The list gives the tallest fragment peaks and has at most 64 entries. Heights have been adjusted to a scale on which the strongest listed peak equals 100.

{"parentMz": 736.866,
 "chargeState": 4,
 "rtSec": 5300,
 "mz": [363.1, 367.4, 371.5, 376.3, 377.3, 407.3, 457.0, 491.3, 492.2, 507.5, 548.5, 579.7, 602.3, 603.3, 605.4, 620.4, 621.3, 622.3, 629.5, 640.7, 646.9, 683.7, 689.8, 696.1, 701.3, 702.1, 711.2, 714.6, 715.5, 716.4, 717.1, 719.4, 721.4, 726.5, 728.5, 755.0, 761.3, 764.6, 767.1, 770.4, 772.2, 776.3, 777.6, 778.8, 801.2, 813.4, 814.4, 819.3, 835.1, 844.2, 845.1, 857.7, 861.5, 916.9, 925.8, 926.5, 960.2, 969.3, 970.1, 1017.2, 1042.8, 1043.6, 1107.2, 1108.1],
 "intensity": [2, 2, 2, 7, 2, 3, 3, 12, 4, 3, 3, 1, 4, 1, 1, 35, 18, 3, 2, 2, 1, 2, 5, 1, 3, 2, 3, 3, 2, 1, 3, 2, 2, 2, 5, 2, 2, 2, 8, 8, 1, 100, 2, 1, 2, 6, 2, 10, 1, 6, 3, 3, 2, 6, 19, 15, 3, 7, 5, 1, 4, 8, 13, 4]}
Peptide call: (+229.16)-N(+0.98)NVAIAVTYNHDGSYSM(+15.99)QIEDK(+229.16) (60%) / (+229.16)-NN(+0.98)VAIAVTYNHDGSYSM(+15.99)QIEDK(+229.16) (35%)
The site of the modification is ambiguous.
Protein: Methylcrotonoyl-CoA carboxylase subunit alpha, mitochondrial (MCCC1, Q96RQ3)
Species: Homo sapiens
Explained peaks (first sequence):
  620.4 y3
  925.8 b15^2
  621.3 y3 13C
  491.3 y2
  819.3 y12-17^2 or y12-18^2
  767.1 y18-18^3 or y18-17^3
  376.3 y1
  813.4 b6
  492.2 y2 13C
  602.3 y3-18
  629.5 b4
  814.4 b6 13C
  377.3 y1 13C
  603.3 y3-18 13C

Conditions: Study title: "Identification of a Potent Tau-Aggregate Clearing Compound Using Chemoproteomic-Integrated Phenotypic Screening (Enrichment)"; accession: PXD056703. This sample is of Homo sapiens origin. Recorded for this sample: strain: SH-SY5Y; material: cell lysate; extract: streptavidin enrichment of probe-labelled proteins. For digestion, trypsin was used. Instrument and fragmentation method: Orbitrap Fusion Lumos, CID. Fragment m/z values are accurate only to about 0.5.